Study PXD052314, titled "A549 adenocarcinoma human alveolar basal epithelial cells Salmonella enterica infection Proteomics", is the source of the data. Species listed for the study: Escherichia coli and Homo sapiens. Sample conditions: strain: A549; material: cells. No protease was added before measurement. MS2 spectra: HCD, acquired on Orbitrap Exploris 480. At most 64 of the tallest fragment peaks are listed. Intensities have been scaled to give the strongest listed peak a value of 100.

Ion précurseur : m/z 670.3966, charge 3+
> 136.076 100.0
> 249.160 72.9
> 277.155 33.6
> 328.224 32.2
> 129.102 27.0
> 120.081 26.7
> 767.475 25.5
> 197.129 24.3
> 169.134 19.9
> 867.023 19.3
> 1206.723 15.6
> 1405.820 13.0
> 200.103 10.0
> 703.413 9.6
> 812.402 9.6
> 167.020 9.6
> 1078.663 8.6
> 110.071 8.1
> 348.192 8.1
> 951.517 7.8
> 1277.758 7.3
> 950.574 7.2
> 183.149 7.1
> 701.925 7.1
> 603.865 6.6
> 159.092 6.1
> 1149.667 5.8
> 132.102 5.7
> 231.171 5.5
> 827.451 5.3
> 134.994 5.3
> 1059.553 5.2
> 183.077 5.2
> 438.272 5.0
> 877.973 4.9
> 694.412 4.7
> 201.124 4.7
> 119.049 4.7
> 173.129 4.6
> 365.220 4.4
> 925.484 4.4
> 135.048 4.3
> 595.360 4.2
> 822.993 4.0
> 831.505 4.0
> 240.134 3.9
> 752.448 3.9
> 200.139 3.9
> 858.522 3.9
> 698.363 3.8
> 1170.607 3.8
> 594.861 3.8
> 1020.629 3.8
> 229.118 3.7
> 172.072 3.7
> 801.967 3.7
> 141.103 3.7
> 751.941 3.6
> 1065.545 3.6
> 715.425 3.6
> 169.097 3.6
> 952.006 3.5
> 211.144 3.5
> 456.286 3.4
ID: YLAQPLLREVLEKQPVL [probable]
Modifications: none
Formula: C94H157N23O25
Precursor mass error: -2.1 ppm
Backbone bonds with an ion: 7 of 16
Protein: Proteasome subunit beta type-4 (PSMB4, P28070)
Position in protein: 189-205
Peak identities:
> 136.076 100.0 immonium Y
> 249.160 72.9 a2
> 277.155 33.6 b2
> 328.224 32.2 y3
> 129.102 27.0 none
> 120.081 26.7 none
> 767.475 25.5 y13++
> 197.129 24.3 int PV
> 169.134 19.9 int PV-CO
> 867.023 19.3 y15++
> 1206.723 15.6 none
> 1405.820 13.0 none
> 200.103 10.0 int AQ
> 703.413 9.6 none
> 812.402 9.6 none
> 167.020 9.6 none
> 1078.663 8.6 none
> 110.071 8.1 none
> 348.192 8.1 b3
> 951.517 7.8 none
> 1277.758 7.3 none
> 950.574 7.2 none
> 183.149 7.1 int PL-CO
> 701.925 7.1 none
> 603.865 6.6 none
> 159.092 6.1 none
> 1149.667 5.8 none
> 132.102 5.7 y1
> 231.171 5.5 y2
> 827.451 5.3 none
> 134.994 5.3 none
> 1059.553 5.2 none
> 183.077 5.2 none
> 438.272 5.0 y4-H2O
> 877.973 4.9 none
> 694.412 4.7 none
> 201.124 4.7 int EV-CO
> 119.049 4.7 none
> 173.129 4.6 none
> 365.220 4.4 none
> 925.484 4.4 none
> 135.048 4.3 none
> 595.360 4.2 none
> 822.993 4.0 y14-NH3++
> 831.505 4.0 y14++
> 240.134 3.9 none
> 752.448 3.9 none
> 200.139 3.9 none
> 858.522 3.9 none
> 698.363 3.8 none
> 1170.607 3.8 none
> 594.861 3.8 none
> 1020.629 3.8 none
> 229.118 3.7 int EV
> 172.072 3.7 none
> 801.967 3.7 none
> 141.103 3.7 none
> 751.941 3.6 none
> 1065.545 3.6 none
> 715.425 3.6 none
> 169.097 3.6 none
> 952.006 3.5 none
> 211.144 3.5 int PL
> 456.286 3.4 y4